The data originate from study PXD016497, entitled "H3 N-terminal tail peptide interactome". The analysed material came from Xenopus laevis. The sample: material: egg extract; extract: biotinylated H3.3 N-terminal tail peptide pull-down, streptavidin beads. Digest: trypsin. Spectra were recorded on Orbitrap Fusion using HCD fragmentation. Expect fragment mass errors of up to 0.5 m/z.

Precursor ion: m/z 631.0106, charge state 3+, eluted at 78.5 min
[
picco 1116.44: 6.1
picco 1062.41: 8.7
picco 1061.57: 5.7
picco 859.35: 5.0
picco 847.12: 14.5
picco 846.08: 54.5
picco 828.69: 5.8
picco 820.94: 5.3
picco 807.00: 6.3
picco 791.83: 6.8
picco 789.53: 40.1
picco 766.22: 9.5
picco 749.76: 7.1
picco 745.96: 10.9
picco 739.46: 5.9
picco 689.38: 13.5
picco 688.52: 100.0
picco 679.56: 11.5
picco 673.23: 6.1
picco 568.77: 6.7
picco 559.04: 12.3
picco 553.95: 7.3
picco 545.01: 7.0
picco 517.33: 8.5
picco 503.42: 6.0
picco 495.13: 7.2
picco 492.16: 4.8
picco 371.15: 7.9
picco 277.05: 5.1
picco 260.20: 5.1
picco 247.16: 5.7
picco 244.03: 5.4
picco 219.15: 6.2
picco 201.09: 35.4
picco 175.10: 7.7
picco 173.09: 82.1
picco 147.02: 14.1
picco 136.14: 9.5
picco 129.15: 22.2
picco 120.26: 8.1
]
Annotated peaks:
147.02 → y_1 +K
260.20 → y_2 +L
517.33 → y_4 +EQ
688.52 → y_11^2+
745.96 → y_12^2+ +D
789.53 → y_13^2+ +S
846.08 → y_14^2+ +L
201.09 → b_2 +SL
129.15 → y_1-H2O
371.15 → y_3-NH3
173.09 → a_2
679.56 → y_11-H2O^2+ or b_12-NH3^2+
136.14 → imm Y
Leading candidate: SLLSDPSYRELIEQLK
Est. probability: 90%
PTMs: none; Calculated mass: 1890.0098 Da; Matched intensity: 67%; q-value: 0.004